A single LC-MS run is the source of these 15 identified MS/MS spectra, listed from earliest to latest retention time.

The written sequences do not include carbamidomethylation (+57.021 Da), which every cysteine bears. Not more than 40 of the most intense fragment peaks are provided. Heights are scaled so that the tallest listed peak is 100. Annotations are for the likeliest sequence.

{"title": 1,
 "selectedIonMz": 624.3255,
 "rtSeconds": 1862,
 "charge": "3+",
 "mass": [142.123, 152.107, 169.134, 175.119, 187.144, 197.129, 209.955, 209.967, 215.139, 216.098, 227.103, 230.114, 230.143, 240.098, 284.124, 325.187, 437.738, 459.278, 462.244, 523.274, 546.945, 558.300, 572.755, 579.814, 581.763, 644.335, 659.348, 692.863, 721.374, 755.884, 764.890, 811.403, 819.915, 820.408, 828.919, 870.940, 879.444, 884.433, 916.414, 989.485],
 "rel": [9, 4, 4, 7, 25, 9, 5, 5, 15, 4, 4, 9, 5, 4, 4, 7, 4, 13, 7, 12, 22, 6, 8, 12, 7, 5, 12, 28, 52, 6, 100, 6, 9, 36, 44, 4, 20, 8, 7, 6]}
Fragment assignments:
- 175.119: y1 +R
- 459.278: y3 +QR
- 230.143: y3^2
- 523.274: y9^2
- 579.814: y10^2 +L
- 644.335: y11^2 +E
- 692.863: y12^2 +P
- 721.374: y13^2 +G
- 764.890: y14^2 +S
- 828.919: y15^2 +Q
- 879.444: y16^2 +T
- 215.139: b2 +LT
- 755.884: y14-H2O^2
- 819.915: y15-H2O^2
- 820.408: y15-NH3^2
- 197.129: b2-H2O
- 325.187: b3-H2O
- 187.144: a2
- 216.098: int(QS)
- 227.103: int(PE)
- 230.114: int(TQ)
- 284.124: int(GPE)
ID: LTQSGPELTIEAGDQRR
How sure: secure, 99%
Monoisotopic mass: 1869.9545 Da
Error: +0.1 ppm
Protein: Slr1794 protein (slr1794, P72799)

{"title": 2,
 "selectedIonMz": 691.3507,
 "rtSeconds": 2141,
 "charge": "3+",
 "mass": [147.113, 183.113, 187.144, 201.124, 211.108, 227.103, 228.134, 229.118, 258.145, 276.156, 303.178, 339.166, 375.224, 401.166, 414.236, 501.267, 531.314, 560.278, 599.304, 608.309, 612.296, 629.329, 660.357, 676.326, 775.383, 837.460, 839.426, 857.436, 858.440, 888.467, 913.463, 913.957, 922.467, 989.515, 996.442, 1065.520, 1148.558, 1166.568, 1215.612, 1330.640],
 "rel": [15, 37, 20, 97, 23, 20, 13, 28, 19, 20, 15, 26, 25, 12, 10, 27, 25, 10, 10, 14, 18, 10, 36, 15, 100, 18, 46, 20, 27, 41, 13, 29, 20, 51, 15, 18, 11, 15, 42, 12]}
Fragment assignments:
- 147.113: y1 +K
- 276.156: y2 +E
- 375.224: y3 +V
- 531.314: y5 +GV
- 660.357: y6 +E
- 775.383: y7 +D
- 888.467: y8 +I
- 989.515: y9 +T
- 1215.612: y11 +PE
- 608.309: y11^2
- 1330.640: y12 +D
- 858.440: y16^2
- 922.467: y17^2 +Q
- 229.118: b2 +EV
- 629.329: b6
- 857.436: b8 +LD
- 258.145: y2-H2O
- 599.304: y11-H2O^2
- 913.463: y17-H2O^2
- 913.957: y17-NH3^2
- 211.108: b2-H2O
- 339.166: b3-H2O
- 612.296: b6-NH3
- 839.426: b8-H2O
- 1065.520: b10-H2O
- 1166.568: b11-H2O
- 201.124: a2
- 227.103: int(PE)
- 228.134: int(VQ)
- 401.166: int(DEGV)
- 414.236: int(GKLD)
ID: EVQSGKLDPETIDEGVVEK
How sure: secure, 99%
Monoisotopic mass: 2071.0321 Da
Error: -0.9 ppm
Protein: Isoprenyl transferase (uppS, Q55482)

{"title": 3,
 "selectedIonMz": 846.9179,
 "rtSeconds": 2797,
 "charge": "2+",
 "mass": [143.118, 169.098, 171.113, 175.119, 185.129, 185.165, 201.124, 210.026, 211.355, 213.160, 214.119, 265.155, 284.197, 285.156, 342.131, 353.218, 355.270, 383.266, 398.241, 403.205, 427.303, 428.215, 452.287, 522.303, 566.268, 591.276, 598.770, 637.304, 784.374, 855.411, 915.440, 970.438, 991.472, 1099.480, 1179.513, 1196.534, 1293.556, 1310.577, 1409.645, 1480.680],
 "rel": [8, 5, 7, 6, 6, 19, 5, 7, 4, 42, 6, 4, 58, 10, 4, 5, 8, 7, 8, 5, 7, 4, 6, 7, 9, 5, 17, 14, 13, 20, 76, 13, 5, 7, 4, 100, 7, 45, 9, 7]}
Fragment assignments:
- 175.119: y1 +R
- 403.205: y3 +NN
- 566.268: y4 +Y
- 637.304: y5 +A
- 784.374: y6 +F
- 855.411: y7 +A
- 970.438: y8 +D
- 1099.480: y9 +E
- 1196.534: y10 +P
- 598.770: y10^2
- 1310.577: y11 +N
- 1409.645: y12 +V
- 1480.680: y13 +A
- 213.160: b2 +VL
- 284.197: b3 +A
- 383.266: b4 +V
- 1179.513: y10-NH3
- 1293.556: y11-NH3
- 185.165: a2
- 355.270: a4
- 143.118: int(AV-CO)
- 171.113: int(AV)
- 185.129: int(LA)
- 214.119: int(VN)
- 285.156: int(AVN)
- 342.131: int(PED)
- 398.241: int(LAVN)
ID: VLAVNPEDAFAYNNR
How sure: secure, 99%
Monoisotopic mass: 1691.8267 Da
Error: -3.2 ppm
Protein: Sll0886 protein (sll0886, Q55362)

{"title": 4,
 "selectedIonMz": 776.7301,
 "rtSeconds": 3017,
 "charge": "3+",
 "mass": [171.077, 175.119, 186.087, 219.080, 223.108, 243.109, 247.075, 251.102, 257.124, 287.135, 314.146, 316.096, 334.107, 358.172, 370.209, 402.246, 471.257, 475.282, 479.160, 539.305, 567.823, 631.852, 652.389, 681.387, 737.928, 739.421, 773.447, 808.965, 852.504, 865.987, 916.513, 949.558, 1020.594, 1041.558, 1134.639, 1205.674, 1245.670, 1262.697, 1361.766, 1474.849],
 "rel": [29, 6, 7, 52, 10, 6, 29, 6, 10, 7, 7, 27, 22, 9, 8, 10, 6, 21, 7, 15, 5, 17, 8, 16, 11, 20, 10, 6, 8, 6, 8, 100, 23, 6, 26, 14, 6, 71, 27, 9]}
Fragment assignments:
- 175.119: y1 +R
- 402.246: y3 +NL
- 539.305: y4 +H
- 652.389: y5 +L
- 739.421: y6 +S
- 852.504: y7 +L
- 949.558: y8 +P
- 475.282: y8^2
- 1020.594: y9 +A
- 1134.639: y10 +N
- 567.823: y10^2
- 1205.674: y11 +A
- 1262.697: y12 +G
- 631.852: y12^2
- 1361.766: y13 +V
- 681.387: y13^2
- 1474.849: y14 +L
- 737.928: y14^2
- 773.447: y15^2 +A
- 808.965: y16^2 +A
- 865.987: y17^2 +N
- 916.513: y18^2 +T
- 1041.558: y20^2 +SY
- 247.075: b2 +DM
- 334.107: b3 +S
- 1245.670: y12-NH3
- 316.096: b3-H2O
- 479.160: b4-H2O
- 219.080: a2
- 186.087: int(NA)
- 223.108: int(SY-CO)
- 243.109: int(GAN)
- 251.102: int(SY)
- 257.124: int(NAA)
- 287.135: int(TNA)
- 314.146: int(GANA)
- 358.172: int(TNAA)
- 370.209: int(NAAL)
ID: DMSYTNAALVGANAPLSLHNLR
How sure: secure, 99%
Monoisotopic mass: 2327.1692 Da
Error: -0.3 ppm
Protein: Cyanophycinase (cphB, P73832)

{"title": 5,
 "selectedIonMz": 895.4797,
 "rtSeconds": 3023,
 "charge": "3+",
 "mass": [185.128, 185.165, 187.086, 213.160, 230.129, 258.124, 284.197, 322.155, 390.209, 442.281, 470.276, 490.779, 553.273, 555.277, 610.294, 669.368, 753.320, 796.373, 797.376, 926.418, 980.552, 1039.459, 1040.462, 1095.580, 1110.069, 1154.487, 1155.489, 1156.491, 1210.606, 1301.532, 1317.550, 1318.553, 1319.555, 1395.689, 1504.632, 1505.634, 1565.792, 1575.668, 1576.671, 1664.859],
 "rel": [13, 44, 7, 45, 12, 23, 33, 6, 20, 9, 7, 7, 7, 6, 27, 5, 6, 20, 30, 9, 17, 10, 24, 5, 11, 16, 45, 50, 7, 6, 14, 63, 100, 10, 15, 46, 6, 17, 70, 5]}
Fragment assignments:
- 669.368: y6
- 980.552: y9 +PTL
- 490.779: y9^2
- 1095.580: y10 +D
- 1210.606: y11 +D
- 1395.689: y13 +NA
- 1565.792: y15 +AV
- 1664.859: y16 +V
- 1110.069: y21^2
- 185.128: b2 +AI
ID: AIAPLPENTIVAVNADDPTLSHLGQK
How sure: probable, 90%
Monoisotopic mass: 2683.4181 Da
Error: -0.3 ppm
Protein: Lipid II isoglutaminyl synthase (glutamine-hydrolyzing) subunit MurT (murT, P74303)
Another precursor seems to contribute: VIAWYDNEWGYSQR, charge 2, m/z 893.91; its peaks: b2 213.160, b3 284.197, y3 390.209, b4 470.276, y4 553.273, y5 610.294, y6 796.373, y8 1039.459, y9 1154.487, y10 1317.550

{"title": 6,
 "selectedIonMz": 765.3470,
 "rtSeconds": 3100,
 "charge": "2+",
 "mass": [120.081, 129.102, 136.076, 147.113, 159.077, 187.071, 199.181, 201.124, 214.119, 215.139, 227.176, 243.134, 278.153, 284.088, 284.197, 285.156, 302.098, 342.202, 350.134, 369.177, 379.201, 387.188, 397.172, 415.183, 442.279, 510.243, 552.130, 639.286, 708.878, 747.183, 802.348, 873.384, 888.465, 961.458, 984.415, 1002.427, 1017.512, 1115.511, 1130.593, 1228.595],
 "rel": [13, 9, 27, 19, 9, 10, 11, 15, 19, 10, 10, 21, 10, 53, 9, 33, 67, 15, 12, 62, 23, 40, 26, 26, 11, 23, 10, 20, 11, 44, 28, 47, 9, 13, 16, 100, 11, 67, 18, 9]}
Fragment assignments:
- 147.113: y1 +K
- 278.153: y2 +M
- 379.201: y3 +T
- 510.243: y4 +M
- 639.286: y5 +E
- 802.348: y6 +Y
- 873.384: y7 +A
- 1002.427: y8 +E
- 1115.511: y9 +I
- 1228.595: y10 +I
- 187.071: b2 +EG
- 302.098: b3 +D
- 415.183: b4 +I
- 129.102: y1-H2O
- 984.415: y8-H2O
- 284.088: b3-H2O
- 397.172: b4-H2O
- 159.077: a2
- 387.188: a4
- 199.181: int(II-CO)
- 215.139: int(IE-CO)
- 227.176: int(II)
- 243.134: int(IE)
- 342.202: int(DII)
- 136.076: imm Y
ID: EGDIIEAYEMTMK
How sure: secure, 99%
Monoisotopic mass: 1528.6789 Da
Error: +0.3 ppm
Protein: Translation initiation factor IF-2 (infB, P72689)
Another precursor seems to contribute: VNAIIEEELEQIK, charge 2, m/z 764.42; its peaks: b2 214.119, b3 285.156, y7 888.465, y8 1017.512, y9 1130.593

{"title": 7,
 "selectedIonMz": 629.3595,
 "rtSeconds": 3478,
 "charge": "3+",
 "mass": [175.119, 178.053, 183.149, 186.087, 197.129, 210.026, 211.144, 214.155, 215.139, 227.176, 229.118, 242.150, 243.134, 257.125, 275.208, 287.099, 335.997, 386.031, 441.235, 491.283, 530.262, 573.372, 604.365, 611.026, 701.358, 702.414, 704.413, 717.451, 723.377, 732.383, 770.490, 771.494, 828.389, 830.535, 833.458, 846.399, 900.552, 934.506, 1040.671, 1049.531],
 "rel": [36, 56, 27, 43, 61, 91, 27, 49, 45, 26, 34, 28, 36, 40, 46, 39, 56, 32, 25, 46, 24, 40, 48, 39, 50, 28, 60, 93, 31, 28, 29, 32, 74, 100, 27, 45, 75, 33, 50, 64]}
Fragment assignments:
- 275.208: y2 +KK
- 491.283: y4 +TD
- 604.365: y5 +I
- 717.451: y6 +L
- 830.535: y7 +I
- 1040.671: y9 +PL
- 242.150: b2 +QL
- 846.399: b7
- 828.389: b7-H2O
- 214.155: a2
ID: QLVEFDNPLILITDKK
How sure: probable, 90%
Monoisotopic mass: 1885.0561 Da
Error: +0.3 ppm
Protein: Chaperonin GroEL 2 (groEL2, P22034)

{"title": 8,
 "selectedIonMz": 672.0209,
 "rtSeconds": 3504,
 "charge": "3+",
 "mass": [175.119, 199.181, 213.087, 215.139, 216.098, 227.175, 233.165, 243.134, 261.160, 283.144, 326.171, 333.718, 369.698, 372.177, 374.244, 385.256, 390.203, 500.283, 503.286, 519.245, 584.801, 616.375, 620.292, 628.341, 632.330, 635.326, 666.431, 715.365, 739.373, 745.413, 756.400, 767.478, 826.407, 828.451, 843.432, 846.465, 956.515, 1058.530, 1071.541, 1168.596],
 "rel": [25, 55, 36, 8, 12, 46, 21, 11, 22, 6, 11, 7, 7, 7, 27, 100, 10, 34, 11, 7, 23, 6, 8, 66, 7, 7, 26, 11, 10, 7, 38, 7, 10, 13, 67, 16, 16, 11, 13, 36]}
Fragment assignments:
- 175.119: y1 +R
- 385.256: y3 +PI
- 500.283: y4 +D
- 628.341: y5 +Q
- 756.400: y6 +Q
- 843.432: y7 +S
- 956.515: y8 +L
- 1071.541: y9 +D
- 1168.596: y10 +P
- 584.801: y10^2
- 635.326: y11^2 +T
- 227.175: b2 +IL
- 374.244: b3 +F
- 616.375: b5 +LE
- 745.413: b6 +E
- 846.465: b7 +T
- 739.373: y6-NH3
- 369.698: y6-H2O^2
- 826.407: y7-NH3
- 828.451: b7-H2O
- 199.181: a2
- 213.087: int(PD)
- 215.139: int(LE-CO)
- 216.098: int(SQ)
- 233.165: int(LF-CO)
- 243.134: int(LE)
- 261.160: int(LF)
- 326.171: int(PDL)
- 372.177: int(LEE)
- 390.203: int(FLE)
- 503.286: int(LFLE)
- 519.245: int(FLEE)
ID: ILFLEETPDLSQQDPIR
How sure: secure, 99%
Monoisotopic mass: 2013.0419 Da
Error: -0.5 ppm
Protein: Bacterial ferritin (bfrA, P24602)

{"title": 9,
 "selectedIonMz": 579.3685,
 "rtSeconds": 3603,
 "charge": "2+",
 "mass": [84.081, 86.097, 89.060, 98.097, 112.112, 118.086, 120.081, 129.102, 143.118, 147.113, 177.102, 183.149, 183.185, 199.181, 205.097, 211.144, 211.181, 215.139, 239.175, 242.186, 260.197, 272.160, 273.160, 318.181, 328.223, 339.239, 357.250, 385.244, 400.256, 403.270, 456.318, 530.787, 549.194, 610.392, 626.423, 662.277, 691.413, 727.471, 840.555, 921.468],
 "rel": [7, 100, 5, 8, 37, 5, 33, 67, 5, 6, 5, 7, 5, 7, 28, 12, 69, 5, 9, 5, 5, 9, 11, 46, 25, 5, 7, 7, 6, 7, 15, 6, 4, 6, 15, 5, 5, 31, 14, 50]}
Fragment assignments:
- 118.086: y1 +V
- 328.223: y3 +PL
- 456.318: y4 +K
- 626.423: y6 +GI
- 727.471: y7 +T
- 840.555: y8 +L
- 205.097: b2 +FG
- 318.181: b3 +L
- 177.102: a2
- 183.149: int(PL-CO)
- 211.144: int(PL)
- 215.139: int(LT)
- 242.186: int(IK)
- 272.160: int(LTG)
- 339.239: int(IKP)
- 385.244: int(GLLT)
- 400.256: int(TGIK)
- 84.081: imm K-NH3
- 86.097: imm L/I
- 120.081: imm F
ID: FGLLTGIKPLV
How sure: secure, 99%
Monoisotopic mass: 1156.7220 Da
Error: +0.4 ppm
Protein: Delta(24)-sterol C-methyltransferase (erg6, Q55809)

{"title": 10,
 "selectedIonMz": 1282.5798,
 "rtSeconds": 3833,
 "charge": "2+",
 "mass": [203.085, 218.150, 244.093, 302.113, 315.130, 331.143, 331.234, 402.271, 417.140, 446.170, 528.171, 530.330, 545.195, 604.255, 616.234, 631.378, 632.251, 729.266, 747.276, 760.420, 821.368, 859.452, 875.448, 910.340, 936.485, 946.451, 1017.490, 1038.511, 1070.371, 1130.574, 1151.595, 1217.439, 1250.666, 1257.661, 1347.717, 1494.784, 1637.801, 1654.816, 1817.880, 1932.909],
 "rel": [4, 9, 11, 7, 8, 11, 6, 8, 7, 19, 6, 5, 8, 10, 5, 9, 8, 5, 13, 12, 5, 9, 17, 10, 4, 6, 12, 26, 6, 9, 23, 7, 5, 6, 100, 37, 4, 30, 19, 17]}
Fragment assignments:
- 218.150: y2 +AK
- 331.234: y3 +I
- 402.271: y4 +A
- 530.330: y5 +Q
- 631.378: y6 +T
- 760.420: y7 +E
- 875.448: y8 +D
- 1038.511: y9 +Y
- 1151.595: y10 +L
- 1250.666: y11 +V
- 1347.717: y12 +P
- 1494.784: y13 +F
- 1654.816: y14 +C
- 1817.880: y15 +Y
- 1932.909: y16 +D
- 203.085: b2 +MA
- 331.143: b3 +Q
- 446.170: b4 +D
- 632.251: b5 +W
- 747.276: b6 +D
- 910.340: b7 +Y
- 1070.371: b8 +C
- 1217.439: b9 +F
- 1637.801: y14-NH3
- 729.266: b6-H2O
- 604.255: a5
- 244.093: int(QD)
- 302.113: int(DW)
- 315.130: int(AQD)
- 417.140: int(DWD)
- 545.195: int(QDWD)
ID: MAQDWDYCFPVLYDETQAIAK
How sure: secure, 99%
Monoisotopic mass: 2563.1399 Da
Error: +2.0 ppm
Protein: Sll1289 protein (sll1289, P73178)

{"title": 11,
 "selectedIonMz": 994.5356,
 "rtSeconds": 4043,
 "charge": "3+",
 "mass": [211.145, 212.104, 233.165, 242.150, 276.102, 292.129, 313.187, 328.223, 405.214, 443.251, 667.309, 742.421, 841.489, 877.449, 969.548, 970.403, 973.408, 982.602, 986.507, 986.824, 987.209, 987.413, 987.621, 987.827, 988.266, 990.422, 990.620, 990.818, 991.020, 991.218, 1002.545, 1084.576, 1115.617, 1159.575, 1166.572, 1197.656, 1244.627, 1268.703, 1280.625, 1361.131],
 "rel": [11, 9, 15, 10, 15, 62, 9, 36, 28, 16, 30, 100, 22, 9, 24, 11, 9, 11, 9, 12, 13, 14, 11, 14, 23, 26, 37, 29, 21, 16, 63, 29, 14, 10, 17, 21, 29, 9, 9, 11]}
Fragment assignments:
- 742.421: y6
- 841.489: y7 +V
- 969.548: y9 +GA
- 1084.576: y10 +D
- 1197.656: y11 +L
- 1268.703: y12 +A
- 986.507: b10
- 242.150: int(AIG)
- 313.187: int(QAI)
ID: ATELGLTTQAIGQTVQTALDGAVPTQLQR
How sure: probable, 90%
Monoisotopic mass: 2980.5829 Da
Error: +0.7 ppm
Protein: Cation or drug efflux system protein (sll0142, P74461)

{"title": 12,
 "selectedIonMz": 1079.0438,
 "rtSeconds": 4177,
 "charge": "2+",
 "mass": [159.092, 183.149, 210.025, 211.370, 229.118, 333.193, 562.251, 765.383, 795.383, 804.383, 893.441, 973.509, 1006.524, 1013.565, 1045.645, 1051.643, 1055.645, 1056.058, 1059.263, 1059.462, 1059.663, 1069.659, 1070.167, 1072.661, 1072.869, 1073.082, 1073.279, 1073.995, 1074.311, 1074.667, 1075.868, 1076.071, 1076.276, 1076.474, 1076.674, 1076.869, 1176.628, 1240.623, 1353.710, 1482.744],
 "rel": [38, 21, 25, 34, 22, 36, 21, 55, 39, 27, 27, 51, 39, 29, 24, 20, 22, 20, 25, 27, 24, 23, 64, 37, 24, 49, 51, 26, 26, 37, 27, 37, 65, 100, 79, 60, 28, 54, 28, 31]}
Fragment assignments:
- 765.383: y7
- 893.441: y8 +Q
- 1006.524: y9 +L
- 1240.623: y11 +YA
- 1353.710: y12 +L
- 1482.744: y13 +E
- 229.118: b2 +ID
- 804.383: b7
- 1013.565: y10-CH4SO
- 1176.628: y11-CH4SO
ID: IDIEGFELYALQGAM(ox)ETLK
How sure: probable, 90%
Monoisotopic mass: 2156.0711 Da
Error: +0.9 ppm
Protein: Sll1456 protein (sll1456, P73445)

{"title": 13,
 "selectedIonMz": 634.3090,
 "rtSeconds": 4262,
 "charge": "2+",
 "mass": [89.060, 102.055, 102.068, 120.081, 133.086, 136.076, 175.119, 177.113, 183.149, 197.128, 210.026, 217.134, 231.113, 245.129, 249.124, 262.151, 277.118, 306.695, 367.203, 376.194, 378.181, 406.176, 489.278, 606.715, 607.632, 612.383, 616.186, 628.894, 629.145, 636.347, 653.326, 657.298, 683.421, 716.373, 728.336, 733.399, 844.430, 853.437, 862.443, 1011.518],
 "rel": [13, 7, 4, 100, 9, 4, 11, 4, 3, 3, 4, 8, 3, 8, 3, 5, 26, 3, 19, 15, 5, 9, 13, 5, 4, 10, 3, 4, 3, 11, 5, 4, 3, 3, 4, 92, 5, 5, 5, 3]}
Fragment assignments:
- 175.119: y1 +R
- 262.151: y2 +S
- 376.194: y3 +N
- 489.278: y4 +I
- 636.347: y5 +F
- 733.399: y6 +P
- 367.203: y6^2
- 862.443: y7 +E
- 406.176: b3 +(pyro)-QFF
- 716.373: y6-NH3
- 844.430: y7-H2O
- 231.113: a2
- 378.181: a3
- 217.134: int(PF-CO)
- 245.129: int(PF)
- 249.124: int(FE-CO)
- 277.118: int(FE)
- 102.055: imm E
- 120.081: imm F
ID: (pyro)-QFFEPFINSR
How sure: secure, 99%
Monoisotopic mass: 1266.6033 Da
Error: +0.1 ppm
Protein: Phycobiliprotein ApcE (apcE, Q55544)

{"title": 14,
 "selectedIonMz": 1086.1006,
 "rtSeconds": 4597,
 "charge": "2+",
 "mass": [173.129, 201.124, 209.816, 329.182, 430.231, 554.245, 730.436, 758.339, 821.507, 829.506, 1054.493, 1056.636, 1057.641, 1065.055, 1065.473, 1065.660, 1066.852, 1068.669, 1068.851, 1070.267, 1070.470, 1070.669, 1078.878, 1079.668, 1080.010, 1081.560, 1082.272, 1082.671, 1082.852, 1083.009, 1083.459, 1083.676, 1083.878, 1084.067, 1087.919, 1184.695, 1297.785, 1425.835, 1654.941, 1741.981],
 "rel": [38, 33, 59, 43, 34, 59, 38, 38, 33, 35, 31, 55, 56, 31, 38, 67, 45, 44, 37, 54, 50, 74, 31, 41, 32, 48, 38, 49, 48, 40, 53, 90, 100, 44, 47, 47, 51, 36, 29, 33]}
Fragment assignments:
- 730.436: y6
- 829.506: y7 +V
- 1056.636: y9 +NL
- 1184.695: y10 +Q
- 1297.785: y11 +L
- 1425.835: y12 +Q
- 1654.941: y14 +TQ
- 1741.981: y15 +S
- 201.124: b2 +SI
- 329.182: b3 +Q
- 430.231: b4 +T
- 173.129: a2
- 1057.641: y9 13C
ID: SIQTSTQQLQNLVEDLLLK
How sure: secure, 99%
Monoisotopic mass: 2170.1845 Da
Error: +1.0 ppm
Protein: histidine kinase (slr2099, P73927)

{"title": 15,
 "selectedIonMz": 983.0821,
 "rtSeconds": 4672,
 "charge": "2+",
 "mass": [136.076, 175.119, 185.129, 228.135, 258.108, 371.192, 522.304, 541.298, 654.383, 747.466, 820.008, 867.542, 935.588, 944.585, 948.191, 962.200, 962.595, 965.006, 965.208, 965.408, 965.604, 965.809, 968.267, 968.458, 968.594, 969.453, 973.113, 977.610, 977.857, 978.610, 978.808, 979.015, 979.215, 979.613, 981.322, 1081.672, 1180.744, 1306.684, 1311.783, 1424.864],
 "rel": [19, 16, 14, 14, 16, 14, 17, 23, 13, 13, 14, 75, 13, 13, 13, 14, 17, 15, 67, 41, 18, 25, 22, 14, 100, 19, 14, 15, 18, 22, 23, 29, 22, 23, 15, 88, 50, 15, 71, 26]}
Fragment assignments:
- 175.119: y1 +R
- 867.542: y8
- 968.594: y9 +T
- 1081.672: y10 +I
- 1180.744: y11 +V
- 1311.783: y12 +M
- 1424.864: y13 +I
- 185.129: b2 +AL
- 541.298: b5 +VQE
- 654.383: b6 +I
- 228.135: int(VQ)
- 258.108: int(QE)
- 371.192: int(QEI)
ID: ALVQEIMVITPAIANLIR
How sure: probable, 90%
Monoisotopic mass: 1964.1493 Da
Error: +0.2 ppm
Protein: Twitching motility protein (pilT, P74463)

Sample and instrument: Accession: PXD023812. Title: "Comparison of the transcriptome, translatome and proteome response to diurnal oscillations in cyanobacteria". organism=Synechocystis sp. PCC 6803 substr. GT-I. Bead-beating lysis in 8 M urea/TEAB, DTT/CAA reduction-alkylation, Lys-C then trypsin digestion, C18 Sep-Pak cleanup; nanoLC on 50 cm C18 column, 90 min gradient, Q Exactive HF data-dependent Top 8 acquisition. Sample details: strain: PCC 6803 substrain GT-I; material: cells; medium: BG-11; setting: turbidostat photobioreactor, artificial day-night light regime, 7% CO2. Peptides were generated by digestion with trypsin. Recorded with HCD fragmentation (instrument: Q Exactive HF).